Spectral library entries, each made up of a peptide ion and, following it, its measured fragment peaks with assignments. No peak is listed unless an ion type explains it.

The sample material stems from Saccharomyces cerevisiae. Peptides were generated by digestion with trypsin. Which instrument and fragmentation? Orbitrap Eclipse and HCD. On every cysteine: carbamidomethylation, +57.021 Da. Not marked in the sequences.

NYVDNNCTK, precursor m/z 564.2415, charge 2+
250.118	97	a2
261.086	3	b2-NH3
278.113	25	b2
377.181	13	b3
408.189	9	y3
522.232	8	y4
636.275	25	y5
733.295	4	y6-H2O
751.300	81	y6
832.365	4	y7-H2O
833.346	6	y7-NH3
850.369	100	y7
How sure: 99%

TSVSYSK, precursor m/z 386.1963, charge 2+
159.112	20	int SV-CO
161.091	53	a2
171.076	14	b2-H2O
187.107	13	int SV
189.086	29	b2
216.134	19	y2-H2O
223.106	26	int SY-CO
234.144	80	y2
251.103	18	int SY
397.207	39	y3
484.239	100	y4
583.307	46	y5
670.339	41	y6
How sure: 99%

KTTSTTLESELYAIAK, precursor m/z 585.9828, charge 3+
201.123	23	y2-NH3
218.149	49	y2
235.106	24	int YA
313.222	49	y3-H2O
331.233	31	y3
402.269	38	y4
565.334	100	y5
602.311	60	b6-H2O
620.324	77	b6
678.415	92	y6
715.389	26	b7-H2O
733.407	87	b7
807.455	34	y7
862.445	34	b8
894.487	95	y8
1023.533	65	y9
1078.530	44	b10
How sure: 99%